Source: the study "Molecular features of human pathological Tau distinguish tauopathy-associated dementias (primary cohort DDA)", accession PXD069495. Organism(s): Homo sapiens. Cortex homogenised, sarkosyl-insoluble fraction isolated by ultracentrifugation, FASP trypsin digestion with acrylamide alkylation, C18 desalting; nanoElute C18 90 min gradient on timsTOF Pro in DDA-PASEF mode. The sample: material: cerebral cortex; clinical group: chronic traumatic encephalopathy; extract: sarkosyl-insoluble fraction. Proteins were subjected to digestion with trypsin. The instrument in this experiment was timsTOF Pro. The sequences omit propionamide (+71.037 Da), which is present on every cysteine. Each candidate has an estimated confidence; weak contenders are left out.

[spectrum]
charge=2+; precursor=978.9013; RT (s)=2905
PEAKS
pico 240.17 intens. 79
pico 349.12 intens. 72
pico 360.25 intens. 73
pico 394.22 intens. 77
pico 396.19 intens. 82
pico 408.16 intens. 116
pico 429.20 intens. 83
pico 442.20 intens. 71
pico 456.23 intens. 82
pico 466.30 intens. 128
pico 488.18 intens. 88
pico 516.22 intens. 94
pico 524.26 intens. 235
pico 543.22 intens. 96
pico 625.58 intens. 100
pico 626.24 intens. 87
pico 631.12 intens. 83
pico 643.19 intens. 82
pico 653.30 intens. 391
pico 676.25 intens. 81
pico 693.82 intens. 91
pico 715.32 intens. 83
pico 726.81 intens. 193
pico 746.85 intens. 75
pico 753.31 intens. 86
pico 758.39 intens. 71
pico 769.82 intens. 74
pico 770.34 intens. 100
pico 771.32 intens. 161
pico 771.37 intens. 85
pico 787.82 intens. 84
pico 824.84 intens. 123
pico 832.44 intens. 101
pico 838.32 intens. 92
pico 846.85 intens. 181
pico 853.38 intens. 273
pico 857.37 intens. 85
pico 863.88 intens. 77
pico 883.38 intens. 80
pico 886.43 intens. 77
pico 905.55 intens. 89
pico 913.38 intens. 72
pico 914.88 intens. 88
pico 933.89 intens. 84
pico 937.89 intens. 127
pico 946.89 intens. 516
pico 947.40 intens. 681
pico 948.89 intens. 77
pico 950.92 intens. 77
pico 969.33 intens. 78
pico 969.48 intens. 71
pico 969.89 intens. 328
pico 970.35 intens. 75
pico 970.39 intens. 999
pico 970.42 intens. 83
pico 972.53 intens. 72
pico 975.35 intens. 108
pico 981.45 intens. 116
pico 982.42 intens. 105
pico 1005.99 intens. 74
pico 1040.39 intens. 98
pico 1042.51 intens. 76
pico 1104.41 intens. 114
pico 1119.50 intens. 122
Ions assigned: {"y3": 524.26, "y4": 653.30, "y6": 853.38, "y7": 982.42, "y8": 1119.50, "y12++": 769.82, "b8": 838.32, "b9": 975.35, "b9++": 488.18, "b10": 1104.41, "precursor-CH4SO++": 946.89, "precursor-H2O++": 969.89, "precursor-NH3++": 970.39, "precursor-CH4SO++ 13C": 947.40}
Potential peptides:
  EAM(ox)ASSNMHEAEEWYR, probability 0.25
  EAMASSNM(ox)HEAEEWYR, probability 0.10
The site of the modification is ambiguous.
Observed mass: 1955.788 Da